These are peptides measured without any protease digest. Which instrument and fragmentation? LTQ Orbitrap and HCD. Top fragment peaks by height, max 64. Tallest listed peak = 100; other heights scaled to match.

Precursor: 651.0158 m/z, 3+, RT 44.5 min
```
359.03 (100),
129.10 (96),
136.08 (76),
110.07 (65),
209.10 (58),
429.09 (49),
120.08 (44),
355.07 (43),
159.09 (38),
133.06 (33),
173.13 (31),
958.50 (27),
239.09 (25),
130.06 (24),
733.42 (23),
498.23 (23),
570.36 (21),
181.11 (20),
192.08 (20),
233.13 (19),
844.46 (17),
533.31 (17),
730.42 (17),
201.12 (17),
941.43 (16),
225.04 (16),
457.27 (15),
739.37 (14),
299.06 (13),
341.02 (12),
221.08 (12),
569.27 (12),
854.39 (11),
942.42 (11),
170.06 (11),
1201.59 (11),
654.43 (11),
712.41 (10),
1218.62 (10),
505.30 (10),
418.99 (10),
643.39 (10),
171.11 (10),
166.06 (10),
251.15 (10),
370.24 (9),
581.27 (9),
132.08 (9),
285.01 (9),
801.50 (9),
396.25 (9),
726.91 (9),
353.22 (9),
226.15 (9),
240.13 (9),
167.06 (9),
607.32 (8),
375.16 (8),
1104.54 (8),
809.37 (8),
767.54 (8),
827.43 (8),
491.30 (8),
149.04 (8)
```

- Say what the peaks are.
  133.06 (y1), 643.39 (y5), 730.42 (y6), 844.46 (y7), 958.50 (y8), 1218.62 (y10), 201.12 (b2), 457.27 (b4), 570.36 (b5), 733.42 (b6), 712.41 (y6-18), 827.43 (y7-17), 1104.54 (y9-17), 1201.59 (y10-17), 739.37 (y12-17^2), 173.13 (a2), 370.24 (int. KQI), 375.16 (int. PYN), 533.31 (int. KQIY), 136.08 (imm. Y)

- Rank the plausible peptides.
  {"TVKQIYPYNNSQRLLN": "99%"}

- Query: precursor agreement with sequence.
  Calculated m/z 651.0180 implies an error of -3.5 ppm.

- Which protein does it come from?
  Pseudokinase FAM20A (FAM20A, Q96MK3), residues 380 to 395.

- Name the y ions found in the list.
  y1, y5, y6, y7, y8 and y10.

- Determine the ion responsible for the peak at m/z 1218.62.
  The ion at m/z 1218.62 is y10, corresponding to the last 10 residues (PYNNSQRLLN), charge 1+.